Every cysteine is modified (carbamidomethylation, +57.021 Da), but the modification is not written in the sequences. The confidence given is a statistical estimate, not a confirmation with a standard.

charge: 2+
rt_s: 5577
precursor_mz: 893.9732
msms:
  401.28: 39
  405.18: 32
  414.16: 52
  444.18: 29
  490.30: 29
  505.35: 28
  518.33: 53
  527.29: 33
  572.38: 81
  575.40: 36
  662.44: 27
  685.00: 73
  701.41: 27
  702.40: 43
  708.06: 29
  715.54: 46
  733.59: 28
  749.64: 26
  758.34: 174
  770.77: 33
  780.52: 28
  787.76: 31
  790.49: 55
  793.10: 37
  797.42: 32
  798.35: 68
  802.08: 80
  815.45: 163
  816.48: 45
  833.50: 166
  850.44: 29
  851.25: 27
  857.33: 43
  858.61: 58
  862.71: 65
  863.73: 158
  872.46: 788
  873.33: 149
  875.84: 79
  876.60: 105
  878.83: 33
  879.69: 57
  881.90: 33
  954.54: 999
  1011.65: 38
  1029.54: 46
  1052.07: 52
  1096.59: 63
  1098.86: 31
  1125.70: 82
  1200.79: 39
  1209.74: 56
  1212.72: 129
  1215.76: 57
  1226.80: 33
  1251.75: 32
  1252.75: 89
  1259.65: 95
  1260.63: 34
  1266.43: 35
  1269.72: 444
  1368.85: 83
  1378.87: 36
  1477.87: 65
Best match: AISFVGSK(carb)PVGEYVYK (high)
PTMs: carbamylation on K8; Formula: C84H127N19O24; Mass error: +1.0 ppm; Share of listed intensity explained: 54%; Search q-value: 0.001; Protein: Malonate-semialdehyde dehydrogenase (iolA, P42412); Residues: 223-238; Protein's organism: Bacillus subtilis; Order not shown by the fragments: S3-F4, P9-V10, Y15-K16
Annotation:
572.38  y4
701.41  y5
954.54  y8
1125.70  y9
1212.72  y10
1269.72  y11
1368.85  y12
685.00  y12^2
802.08  y14^2
858.61  y15^2
518.33  b5
575.40  b6
662.44  b7
833.50  b8
1029.54  b10
1215.76  b12
1378.87  b13
1477.87  b14
1251.75  y11-H2O
1252.75  y11-NH3
401.28  b4-H2O
815.45  b8-H2O
1011.65  b10-H2O
490.30  a5
758.34  y6 or y13^2

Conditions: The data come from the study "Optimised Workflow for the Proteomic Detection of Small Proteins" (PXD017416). The specimen is from Bacillus subtilis subsp. subtilis str. 168. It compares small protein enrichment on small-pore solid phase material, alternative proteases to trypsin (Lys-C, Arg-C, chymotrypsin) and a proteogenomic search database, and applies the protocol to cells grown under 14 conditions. The sample: strain: 168 trp+; material: cells; extract: Lys-C digest; method: LTQ Orbitrap Elite, CID. Enzyme: trypsin. MS2 fragmentation method: CID. Fragment tolerance: 0.5 m/z.